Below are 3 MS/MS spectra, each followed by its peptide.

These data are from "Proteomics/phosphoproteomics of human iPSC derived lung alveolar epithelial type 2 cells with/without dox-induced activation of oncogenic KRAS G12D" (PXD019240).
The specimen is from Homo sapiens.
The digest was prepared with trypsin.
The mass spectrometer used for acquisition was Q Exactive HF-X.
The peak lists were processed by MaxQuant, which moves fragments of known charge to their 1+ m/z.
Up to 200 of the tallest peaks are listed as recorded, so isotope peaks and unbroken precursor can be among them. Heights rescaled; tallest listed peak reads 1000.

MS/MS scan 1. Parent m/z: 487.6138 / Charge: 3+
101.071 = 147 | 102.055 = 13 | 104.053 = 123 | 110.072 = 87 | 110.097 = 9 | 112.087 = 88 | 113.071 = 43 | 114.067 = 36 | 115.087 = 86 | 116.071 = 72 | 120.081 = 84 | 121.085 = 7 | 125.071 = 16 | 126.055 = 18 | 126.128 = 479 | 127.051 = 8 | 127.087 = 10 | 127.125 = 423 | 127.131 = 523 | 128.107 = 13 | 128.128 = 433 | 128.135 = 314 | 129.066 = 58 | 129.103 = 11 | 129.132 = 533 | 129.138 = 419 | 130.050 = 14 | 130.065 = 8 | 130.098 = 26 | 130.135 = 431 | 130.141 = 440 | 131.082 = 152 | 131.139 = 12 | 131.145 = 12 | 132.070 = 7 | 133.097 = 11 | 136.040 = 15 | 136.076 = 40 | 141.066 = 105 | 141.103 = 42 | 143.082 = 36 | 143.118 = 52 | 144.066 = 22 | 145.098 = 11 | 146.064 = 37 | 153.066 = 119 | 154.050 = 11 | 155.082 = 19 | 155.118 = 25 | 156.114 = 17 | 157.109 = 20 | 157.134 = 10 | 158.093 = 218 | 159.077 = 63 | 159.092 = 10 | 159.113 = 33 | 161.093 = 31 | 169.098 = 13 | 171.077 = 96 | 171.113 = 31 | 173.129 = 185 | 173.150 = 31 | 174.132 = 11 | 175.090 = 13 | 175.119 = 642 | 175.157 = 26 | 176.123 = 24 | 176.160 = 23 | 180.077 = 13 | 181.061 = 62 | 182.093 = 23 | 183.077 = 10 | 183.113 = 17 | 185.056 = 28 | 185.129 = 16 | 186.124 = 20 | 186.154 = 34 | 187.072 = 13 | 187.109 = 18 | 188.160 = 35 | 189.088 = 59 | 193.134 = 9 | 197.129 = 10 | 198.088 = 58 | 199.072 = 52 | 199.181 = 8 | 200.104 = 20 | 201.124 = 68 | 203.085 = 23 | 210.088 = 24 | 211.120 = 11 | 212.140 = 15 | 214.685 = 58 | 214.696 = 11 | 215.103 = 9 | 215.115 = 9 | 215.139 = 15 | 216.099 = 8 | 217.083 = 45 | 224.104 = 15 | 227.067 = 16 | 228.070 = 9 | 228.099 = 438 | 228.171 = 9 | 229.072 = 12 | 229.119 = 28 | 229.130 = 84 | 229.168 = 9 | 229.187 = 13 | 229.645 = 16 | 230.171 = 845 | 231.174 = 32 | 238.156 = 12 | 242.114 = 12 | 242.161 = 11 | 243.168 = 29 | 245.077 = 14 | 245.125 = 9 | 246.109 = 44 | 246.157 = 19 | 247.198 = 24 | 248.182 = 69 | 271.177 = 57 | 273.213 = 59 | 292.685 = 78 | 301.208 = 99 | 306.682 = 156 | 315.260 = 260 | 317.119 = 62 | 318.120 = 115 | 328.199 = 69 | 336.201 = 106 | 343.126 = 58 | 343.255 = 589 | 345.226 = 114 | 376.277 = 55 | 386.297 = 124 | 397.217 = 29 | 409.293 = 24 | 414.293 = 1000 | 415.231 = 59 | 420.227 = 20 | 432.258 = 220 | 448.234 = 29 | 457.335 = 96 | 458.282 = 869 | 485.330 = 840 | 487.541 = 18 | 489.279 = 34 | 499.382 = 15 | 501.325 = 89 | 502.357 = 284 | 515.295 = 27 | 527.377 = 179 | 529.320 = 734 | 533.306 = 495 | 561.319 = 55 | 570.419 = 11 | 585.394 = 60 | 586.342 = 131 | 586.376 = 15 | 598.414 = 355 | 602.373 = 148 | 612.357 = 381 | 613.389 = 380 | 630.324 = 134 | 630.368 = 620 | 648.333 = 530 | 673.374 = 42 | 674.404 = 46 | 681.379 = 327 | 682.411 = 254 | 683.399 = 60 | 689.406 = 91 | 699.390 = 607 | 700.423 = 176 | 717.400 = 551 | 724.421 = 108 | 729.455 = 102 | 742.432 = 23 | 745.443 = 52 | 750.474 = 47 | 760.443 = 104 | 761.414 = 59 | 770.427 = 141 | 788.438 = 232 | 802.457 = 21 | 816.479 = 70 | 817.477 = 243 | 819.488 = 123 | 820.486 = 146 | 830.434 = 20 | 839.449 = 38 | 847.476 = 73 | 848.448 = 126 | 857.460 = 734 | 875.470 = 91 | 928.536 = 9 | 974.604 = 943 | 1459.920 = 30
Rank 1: [+229.1629]-LAAQSLDTSGLR (99%)
Formula: C59[13C]4H110N17[15N]O21
Organism: Homo sapiens
Residues whose order the peaks leave open: G10-L11
Fragment assignments:
  101.071 imm Q
  112.087 imm R-NH3
  126.128 reporter ion
  127.125 reporter ion
  127.131 reporter ion
  128.128 reporter ion
  128.135 reporter ion
  129.132 reporter ion
  129.138 reporter ion
  130.135 reporter ion
  130.141 reporter ion
  131.139 reporter ion
  131.145 reporter ion
  157.109 y1-H2O
  158.093 y1-NH3
  175.119 y1
  176.123 y1+i
  228.099 int. TSG-H2O
  230.171 intact tag
  231.174 intact tag+i
  246.109 int. TSG
  271.177 y2-NH3
  315.260 a1
  328.199 y3-NH3
  343.255 b1
  345.226 y3
  386.297 a2
  414.293 b2
  415.231 y4-NH3
  432.258 y4
  457.335 a3
  485.330 b3
  515.295 y5-H2O
  533.306 y5
  585.394 a4
  613.389 b4
  630.324 y6-H2O
  648.333 y6
  682.411 b5-H2O
  683.399 b5-NH3
  700.423 b5
  761.414 y7
  830.434 y8-H2O
  848.448 y8
  928.536 b7

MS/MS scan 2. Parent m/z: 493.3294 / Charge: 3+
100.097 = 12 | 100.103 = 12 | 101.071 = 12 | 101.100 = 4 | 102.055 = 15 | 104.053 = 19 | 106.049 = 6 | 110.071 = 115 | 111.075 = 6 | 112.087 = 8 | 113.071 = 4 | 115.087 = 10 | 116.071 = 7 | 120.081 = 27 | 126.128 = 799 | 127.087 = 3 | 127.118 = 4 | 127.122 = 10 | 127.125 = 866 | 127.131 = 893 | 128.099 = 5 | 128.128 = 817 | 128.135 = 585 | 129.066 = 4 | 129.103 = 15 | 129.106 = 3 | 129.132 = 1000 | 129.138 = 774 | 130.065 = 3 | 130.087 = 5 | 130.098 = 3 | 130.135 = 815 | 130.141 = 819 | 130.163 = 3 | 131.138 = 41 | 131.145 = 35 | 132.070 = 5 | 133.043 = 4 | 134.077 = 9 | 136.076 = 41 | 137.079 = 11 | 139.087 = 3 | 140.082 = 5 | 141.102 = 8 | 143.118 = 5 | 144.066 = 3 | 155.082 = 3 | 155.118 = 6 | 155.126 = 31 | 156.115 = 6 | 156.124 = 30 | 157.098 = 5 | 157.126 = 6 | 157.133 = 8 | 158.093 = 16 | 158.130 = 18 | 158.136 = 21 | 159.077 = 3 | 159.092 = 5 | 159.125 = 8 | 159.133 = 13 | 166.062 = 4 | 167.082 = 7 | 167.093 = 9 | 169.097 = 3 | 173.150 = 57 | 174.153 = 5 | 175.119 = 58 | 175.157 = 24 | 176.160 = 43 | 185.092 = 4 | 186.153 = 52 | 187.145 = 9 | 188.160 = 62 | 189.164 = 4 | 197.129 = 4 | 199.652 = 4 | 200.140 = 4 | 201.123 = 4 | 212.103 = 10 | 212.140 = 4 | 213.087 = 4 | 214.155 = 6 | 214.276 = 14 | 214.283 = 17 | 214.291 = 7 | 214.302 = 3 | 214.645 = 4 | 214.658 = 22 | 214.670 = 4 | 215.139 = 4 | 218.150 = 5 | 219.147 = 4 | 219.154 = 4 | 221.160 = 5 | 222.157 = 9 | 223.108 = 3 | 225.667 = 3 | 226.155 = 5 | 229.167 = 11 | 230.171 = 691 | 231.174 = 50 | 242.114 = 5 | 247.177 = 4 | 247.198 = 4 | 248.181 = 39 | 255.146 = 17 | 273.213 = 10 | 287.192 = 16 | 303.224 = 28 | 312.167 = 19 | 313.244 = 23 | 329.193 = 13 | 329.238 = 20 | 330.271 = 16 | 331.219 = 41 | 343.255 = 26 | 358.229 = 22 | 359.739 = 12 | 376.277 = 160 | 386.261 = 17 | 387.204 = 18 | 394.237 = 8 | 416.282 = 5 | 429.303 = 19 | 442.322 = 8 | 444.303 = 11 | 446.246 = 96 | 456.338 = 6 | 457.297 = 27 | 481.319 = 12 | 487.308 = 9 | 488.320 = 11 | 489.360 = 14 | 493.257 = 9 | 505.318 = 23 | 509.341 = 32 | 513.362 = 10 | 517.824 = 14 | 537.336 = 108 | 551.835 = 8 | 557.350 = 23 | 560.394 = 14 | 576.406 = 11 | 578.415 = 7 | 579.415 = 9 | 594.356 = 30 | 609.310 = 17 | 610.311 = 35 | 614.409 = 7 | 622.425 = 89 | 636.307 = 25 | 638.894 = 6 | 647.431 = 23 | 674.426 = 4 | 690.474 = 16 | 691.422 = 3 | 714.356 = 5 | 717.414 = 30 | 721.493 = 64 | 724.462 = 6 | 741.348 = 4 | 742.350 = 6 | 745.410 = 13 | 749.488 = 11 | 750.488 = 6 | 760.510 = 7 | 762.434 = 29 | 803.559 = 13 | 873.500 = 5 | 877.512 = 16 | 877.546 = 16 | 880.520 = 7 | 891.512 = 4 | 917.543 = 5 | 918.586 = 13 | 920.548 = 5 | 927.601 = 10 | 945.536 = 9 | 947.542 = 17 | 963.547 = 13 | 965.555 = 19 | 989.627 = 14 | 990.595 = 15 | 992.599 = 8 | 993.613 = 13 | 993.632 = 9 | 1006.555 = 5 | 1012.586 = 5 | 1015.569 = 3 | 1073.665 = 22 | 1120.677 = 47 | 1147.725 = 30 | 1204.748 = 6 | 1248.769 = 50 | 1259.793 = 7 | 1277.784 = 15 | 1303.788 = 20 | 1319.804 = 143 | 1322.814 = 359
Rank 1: [+229.1629]-MK[+229.1629]ISALK[+229.1629] (90%)
Formula: C59[13C]12H127N12[15N]3O15S
Organism: Homo sapiens
Residues whose order the peaks leave open: M1-K2
Fragment assignments:
  104.053 imm M
  126.128 reporter ion
  127.122 reporter ion
  127.125 reporter ion
  127.131 reporter ion
  128.128 reporter ion
  128.135 reporter ion
  129.132 reporter ion
  129.138 reporter ion
  130.135 reporter ion
  130.141 reporter ion
  131.138 reporter ion
  131.145 reporter ion
  230.171 intact tag
  231.174 intact tag+i
  359.739 b2^2
  376.277 y1
  416.282 b3^2
  489.360 y2
  560.394 y3
  647.431 y4
  690.474 a2
  760.510 y5
  803.559 a3
  918.586 b4
  989.627 b5

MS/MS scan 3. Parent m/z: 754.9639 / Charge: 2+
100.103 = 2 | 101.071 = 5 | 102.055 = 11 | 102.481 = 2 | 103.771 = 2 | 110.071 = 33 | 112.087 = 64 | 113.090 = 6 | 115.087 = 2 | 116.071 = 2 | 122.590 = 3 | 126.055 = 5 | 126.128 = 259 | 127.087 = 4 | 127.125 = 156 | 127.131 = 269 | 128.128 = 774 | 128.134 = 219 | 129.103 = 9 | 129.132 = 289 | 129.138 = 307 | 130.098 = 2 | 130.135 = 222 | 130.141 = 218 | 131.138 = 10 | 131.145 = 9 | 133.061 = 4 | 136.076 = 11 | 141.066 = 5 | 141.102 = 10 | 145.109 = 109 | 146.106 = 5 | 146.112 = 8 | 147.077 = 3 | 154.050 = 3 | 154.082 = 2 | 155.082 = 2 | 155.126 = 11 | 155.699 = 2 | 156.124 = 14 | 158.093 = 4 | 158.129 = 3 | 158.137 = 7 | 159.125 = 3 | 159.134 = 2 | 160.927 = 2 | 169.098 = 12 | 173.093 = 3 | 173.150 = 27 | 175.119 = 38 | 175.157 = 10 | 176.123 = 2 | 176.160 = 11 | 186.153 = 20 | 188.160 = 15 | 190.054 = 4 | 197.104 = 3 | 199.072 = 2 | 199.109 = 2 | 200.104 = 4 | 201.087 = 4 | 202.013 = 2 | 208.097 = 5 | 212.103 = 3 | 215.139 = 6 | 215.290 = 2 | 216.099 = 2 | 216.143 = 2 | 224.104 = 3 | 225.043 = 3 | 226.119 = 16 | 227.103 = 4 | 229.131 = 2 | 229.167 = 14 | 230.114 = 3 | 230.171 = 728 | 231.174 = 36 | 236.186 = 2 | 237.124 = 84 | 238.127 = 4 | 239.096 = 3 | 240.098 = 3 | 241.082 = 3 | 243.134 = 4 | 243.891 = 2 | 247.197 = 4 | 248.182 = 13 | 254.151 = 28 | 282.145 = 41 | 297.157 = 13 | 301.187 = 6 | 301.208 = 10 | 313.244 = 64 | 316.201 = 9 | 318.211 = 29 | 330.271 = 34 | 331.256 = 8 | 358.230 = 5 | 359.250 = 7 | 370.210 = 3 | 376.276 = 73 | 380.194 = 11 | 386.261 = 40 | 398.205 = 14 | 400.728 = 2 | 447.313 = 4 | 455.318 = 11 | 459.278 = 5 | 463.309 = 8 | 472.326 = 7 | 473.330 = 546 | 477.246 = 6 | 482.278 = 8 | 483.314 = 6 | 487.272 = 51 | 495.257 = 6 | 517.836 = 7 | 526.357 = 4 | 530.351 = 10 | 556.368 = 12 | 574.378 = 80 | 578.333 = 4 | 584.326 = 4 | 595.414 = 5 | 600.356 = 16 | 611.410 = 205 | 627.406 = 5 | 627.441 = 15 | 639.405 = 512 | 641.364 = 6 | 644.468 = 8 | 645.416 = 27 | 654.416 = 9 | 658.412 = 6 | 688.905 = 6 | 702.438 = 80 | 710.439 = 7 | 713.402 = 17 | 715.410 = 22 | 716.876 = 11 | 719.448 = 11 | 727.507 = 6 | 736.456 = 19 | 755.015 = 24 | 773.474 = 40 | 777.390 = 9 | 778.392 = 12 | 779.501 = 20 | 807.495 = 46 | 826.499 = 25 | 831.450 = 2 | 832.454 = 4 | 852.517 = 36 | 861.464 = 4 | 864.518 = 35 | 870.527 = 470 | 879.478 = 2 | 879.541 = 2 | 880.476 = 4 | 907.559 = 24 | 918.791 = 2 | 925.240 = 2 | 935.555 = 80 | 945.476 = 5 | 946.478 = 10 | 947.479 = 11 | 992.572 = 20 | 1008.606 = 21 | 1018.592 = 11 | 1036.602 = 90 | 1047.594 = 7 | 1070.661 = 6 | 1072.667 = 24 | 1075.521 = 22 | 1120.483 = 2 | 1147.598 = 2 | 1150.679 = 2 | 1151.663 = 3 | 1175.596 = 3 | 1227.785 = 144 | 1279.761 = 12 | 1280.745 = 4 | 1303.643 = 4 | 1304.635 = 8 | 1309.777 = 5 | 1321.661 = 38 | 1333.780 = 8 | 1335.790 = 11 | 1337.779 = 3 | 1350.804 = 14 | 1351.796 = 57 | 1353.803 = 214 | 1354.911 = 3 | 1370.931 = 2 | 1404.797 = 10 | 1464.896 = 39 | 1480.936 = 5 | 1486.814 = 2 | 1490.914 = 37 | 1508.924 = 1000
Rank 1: [+229.1629]-TFTTVRTPK[+229.1629] (90%)
Formula: C63[13C]8H119N15[15N]2O18
Organism: Homo sapiens
Residues whose order the peaks leave open: T1-R6
Fragment assignments:
  112.087 imm R-NH3
  113.090 imm R-NH3+i
  126.128 reporter ion
  127.125 reporter ion
  127.131 reporter ion
  128.128 reporter ion
  128.134 reporter ion
  129.132 reporter ion
  129.138 reporter ion
  130.135 reporter ion
  130.141 reporter ion
  131.138 reporter ion
  131.145 reporter ion
  230.171 intact tag
  231.174 intact tag+i
  359.250 y1-NH3
  376.276 y1
  455.318 y2-H2O
  459.278 b6-H2O^2
  473.330 y2
  556.368 y3-H2O
  574.378 y3
  907.559 a6
  935.555 b6
  1008.606 a7
  1018.592 b7-H2O
  1036.602 b7
  1508.924 precursor